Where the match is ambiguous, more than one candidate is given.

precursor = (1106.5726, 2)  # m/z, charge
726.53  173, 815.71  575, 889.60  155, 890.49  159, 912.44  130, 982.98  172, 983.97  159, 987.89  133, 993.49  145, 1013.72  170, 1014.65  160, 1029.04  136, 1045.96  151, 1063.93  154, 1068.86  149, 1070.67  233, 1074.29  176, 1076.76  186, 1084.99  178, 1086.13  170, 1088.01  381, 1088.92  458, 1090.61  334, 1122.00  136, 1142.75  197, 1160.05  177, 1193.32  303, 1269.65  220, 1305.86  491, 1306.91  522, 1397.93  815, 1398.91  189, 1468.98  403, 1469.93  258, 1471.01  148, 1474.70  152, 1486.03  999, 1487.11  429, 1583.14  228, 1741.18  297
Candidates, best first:
1. WADILKPGSVNTDPVFPNNK 60%
Identified fragments:
726.53  173 ?, 815.71  575 y7, 889.60  155 ?, 890.49  159 ?, 912.44  130 ?, 982.98  172 ?, 983.97  159 ?, 987.89  133 ?, 993.49  145 ?, 1013.72  170 y9-H2O or y19^2, 1014.65  160 ?, 1029.04  136 ?, 1045.96  151 ?, 1063.93  154 ?, 1068.86  149 ?, 1070.67  233 ?, 1074.29  176 ?, 1076.76  186 ?, 1084.99  178 ?, 1086.13  170 ?, 1088.01  381 ?, 1088.92  458 ?, 1090.61  334 ?, 1122.00  136 ?, 1142.75  197 ?, 1160.05  177 ?, 1193.32  303 ?, 1269.65  220 ?, 1305.86  491 ?, 1306.91  522 ?, 1397.93  815 b13, 1398.91  189 b13 M+1, 1468.98  403 ?, 1469.93  258 ?, 1471.01  148 ?, 1474.70  152 ?, 1486.03  999 y14, 1487.11  429 y14 M+1, 1583.14  228 ?, 1741.18  297 b16

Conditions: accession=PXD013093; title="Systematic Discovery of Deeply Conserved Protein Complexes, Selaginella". Origin (species): Selaginella moellendorffii. Recorded for this sample: run type: fraction series; material: green tissue; extract: native protein extract, size exclusion chromatography; fraction: SEC fraction 05. For digestion, trypsin was used. The spectra were recorded on Orbitrap Fusion Lumos. Fragments were measured at unit resolution, so match them within 0.5 m/z.